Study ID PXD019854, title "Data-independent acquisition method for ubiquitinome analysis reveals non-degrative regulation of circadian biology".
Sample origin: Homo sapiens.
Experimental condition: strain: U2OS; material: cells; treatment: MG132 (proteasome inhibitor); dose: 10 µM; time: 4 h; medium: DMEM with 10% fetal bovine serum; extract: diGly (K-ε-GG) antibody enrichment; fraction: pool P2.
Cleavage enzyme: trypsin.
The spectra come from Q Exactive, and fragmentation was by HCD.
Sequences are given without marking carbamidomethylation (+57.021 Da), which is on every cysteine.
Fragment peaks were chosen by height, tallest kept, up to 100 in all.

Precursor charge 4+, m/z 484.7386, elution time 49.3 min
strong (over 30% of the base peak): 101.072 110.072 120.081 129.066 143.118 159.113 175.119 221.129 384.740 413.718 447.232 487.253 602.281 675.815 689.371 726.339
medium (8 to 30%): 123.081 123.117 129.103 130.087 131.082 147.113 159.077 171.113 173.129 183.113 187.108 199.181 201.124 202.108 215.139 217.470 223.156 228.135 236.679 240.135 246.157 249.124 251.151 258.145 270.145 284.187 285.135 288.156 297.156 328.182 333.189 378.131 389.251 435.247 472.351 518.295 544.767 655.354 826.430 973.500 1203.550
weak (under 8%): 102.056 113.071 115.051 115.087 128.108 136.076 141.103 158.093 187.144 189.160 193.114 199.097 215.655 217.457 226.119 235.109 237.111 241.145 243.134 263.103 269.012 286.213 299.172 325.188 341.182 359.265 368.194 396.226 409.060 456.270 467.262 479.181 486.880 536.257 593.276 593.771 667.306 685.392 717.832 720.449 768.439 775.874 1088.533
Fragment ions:
mz,ion
175.119,y1+ +R
246.157,y2+ +A
333.189,y3+ +S
447.232,y4+ +N
689.371,y5+ +K(+114.04)
826.430,y6+ +H
413.718,y6++
973.500,y7+ +F
487.253,y7++
1088.533,y8+ +D
544.767,y8++
1203.550,y9+ +D
602.281,y9++
675.815,y10++ +F
726.339,y11++ +T
775.874,y12++ +V
129.066,b2+ +GA
228.135,b3+ +V
299.172,b4+ +A
158.093,y1-NH3+
536.257,y8-NH3++
593.276,y9-H2O++
593.771,y9-NH3++
667.306,y10-NH3++
717.832,y11-NH3++
368.194,b5-H2O+
467.262,b6-H2O+
101.072,a2+
131.082,int. AS-CO
143.118,int. AV-CO
159.077,int. AS
159.113,int. SV-CO
171.113,int. AV
173.129,int. VT-CO
183.113,int. VT-H2O
187.108,int. SV
201.124,int. VT
221.129,int. TF-CO
235.109,int. FD-CO
240.135,int. VAS-H2O
249.124,int. TF
258.145,int. VAS
263.103,int. FD
270.145,int. SVT-H2O
285.135,int. FH
288.156,int. SVT
378.131,int. FDD
479.181,int. TFDD
110.072,H immonium
120.081,F immonium
Top hit: GAVASVTFDDFHK(+114.04)NSAR
Confidence in the match: high
Modifications: a diglycine remnant of ubiquitin on K13
Formula: C83H126N26O28
Monoisotopic mass: 1934.9235 Da
Bond coverage: 15 of 16
Protein match: Major vault protein (MVP, Q14764)
Residues: 581-597
Neutral mass: 1934.925 Da
Stretches of unproven order: G1-A2